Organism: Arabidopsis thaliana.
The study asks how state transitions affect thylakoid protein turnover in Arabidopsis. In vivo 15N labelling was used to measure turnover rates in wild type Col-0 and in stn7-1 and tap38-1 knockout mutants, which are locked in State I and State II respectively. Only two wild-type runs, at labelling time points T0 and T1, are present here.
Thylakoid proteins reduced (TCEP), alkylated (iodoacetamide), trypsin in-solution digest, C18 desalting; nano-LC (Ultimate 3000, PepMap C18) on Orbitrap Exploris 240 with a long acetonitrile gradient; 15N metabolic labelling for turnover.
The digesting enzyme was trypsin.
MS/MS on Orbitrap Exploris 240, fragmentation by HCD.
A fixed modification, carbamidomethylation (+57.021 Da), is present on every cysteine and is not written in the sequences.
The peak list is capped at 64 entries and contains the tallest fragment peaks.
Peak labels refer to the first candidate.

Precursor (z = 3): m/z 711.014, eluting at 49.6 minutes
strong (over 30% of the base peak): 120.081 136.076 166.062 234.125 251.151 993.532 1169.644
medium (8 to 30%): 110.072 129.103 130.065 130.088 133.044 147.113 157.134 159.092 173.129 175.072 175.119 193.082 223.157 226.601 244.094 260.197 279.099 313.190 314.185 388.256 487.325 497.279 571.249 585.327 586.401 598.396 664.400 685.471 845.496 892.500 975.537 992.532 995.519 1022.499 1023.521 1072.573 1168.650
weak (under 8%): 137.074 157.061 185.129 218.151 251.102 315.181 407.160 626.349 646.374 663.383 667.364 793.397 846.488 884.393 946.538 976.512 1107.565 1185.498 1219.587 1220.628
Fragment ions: 147.113 is y1 +K; 260.197 is y2 +I; 388.256 is y3 +Q; 487.325 is y4 +V; 586.401 is y5 +V; 685.471 is y6 +V; 845.496 is y7 +C; 946.538 is y8 +T; 279.099 is b2 +YD; 407.160 is b3 +Q; 884.393 is b7; 1185.498 is b9 +WD; 129.103 is y1-H2O; 130.088 is y1-NH3; 251.102 is a2; 133.044 is immonium C(cam); 136.076 is immonium Y; 159.092 is immonium W
Sequence: YDQYKDAWDTCVVVQIK - very strong, 99%
Calculated monoisotopic mass: 2130.0092 Da; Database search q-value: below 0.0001; Neutral mass: 2130.020 Da